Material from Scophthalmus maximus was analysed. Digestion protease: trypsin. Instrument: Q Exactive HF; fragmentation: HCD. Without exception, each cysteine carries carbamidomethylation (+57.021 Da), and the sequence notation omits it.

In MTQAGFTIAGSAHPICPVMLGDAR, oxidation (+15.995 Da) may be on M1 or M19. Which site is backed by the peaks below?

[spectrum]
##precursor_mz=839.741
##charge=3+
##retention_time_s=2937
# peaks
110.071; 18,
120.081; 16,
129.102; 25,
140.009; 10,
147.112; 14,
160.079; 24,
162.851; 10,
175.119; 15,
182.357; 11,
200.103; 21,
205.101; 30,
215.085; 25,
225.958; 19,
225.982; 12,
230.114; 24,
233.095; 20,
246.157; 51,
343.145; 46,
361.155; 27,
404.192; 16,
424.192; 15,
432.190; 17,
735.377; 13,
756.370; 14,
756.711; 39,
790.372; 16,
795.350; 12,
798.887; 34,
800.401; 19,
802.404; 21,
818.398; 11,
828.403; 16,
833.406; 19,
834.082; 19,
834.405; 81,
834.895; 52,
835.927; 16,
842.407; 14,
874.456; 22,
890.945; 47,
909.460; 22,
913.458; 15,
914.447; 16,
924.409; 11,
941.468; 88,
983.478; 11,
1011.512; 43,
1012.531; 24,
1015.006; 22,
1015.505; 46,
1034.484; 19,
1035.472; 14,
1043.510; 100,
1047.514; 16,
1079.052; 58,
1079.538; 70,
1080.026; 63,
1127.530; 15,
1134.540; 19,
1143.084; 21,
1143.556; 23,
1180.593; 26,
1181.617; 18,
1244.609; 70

M19 fits y(16)++ at 834.405, y(18)++ at 941.468 and y(20)++ at 1043.510; the alternative, M1, fails to. The modification resides on M19; written in full, MTQAGFTIAGSAHPICPVM[Oxidation]LGDAR.

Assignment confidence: very high
Ion assignments: y(1) at 175.119 | y(2) at 246.157 | y(8) at 874.456 | y(9) at 1034.484 | y(11) at 1244.609 | y(15)++ at 798.887 | y(16)++ at 834.405 | y(17)++ at 890.945 | y(18)++ at 941.468 | y(19)++ at 1015.006 | y(20)++ at 1043.510 | y(21)++ at 1079.052 | b(2) at 233.095 | b(3) at 361.155 | b(4) at 432.190 | y(15)-NH3++ at 790.372 | y(16)-CH4SO++ at 802.404 | y(20)-CH4SO++ at 1011.512 | y(22)-NH3++ at 1134.540 | b(2)-H2O at 215.085 | b(3)-H2O at 343.145 | b(22)-H2O++ at 1127.530 | a(2) at 205.101 | QA internal at 200.103 | TQ internal at 230.114 | QAGF internal at 404.192 | Imm-H at 110.071 | Imm-F at 120.081 | y(19)++ M+1 at 1015.505